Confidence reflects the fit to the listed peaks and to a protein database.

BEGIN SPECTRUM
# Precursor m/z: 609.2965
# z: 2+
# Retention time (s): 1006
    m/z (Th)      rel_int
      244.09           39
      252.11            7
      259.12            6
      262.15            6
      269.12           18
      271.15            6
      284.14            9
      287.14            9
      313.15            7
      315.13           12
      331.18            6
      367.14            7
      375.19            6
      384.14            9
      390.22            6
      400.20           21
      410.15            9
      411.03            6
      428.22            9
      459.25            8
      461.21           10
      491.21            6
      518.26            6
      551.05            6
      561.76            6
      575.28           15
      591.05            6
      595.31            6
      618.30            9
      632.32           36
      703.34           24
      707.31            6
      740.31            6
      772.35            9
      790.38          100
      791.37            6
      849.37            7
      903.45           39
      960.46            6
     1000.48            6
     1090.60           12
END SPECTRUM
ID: ADGAISAGGQNTR (high, 99%)
PTMs: none; Molecular formula: C47H80N18O20; Monoisotopic mass: 1216.5796 Da; Cleavages seen: 6 of 12; Measured neutral mass: 1216.578 Da
Interpreted peaks:
mz,ion
790.38,y8
244.09,b3
903.45,y9
632.32,y6
703.34,y7
575.28,y5
315.13,b4
428.22,b5

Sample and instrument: Proteins were cut into peptides with trypsin. The mass spectrometer used for acquisition was TripleTOF 5600.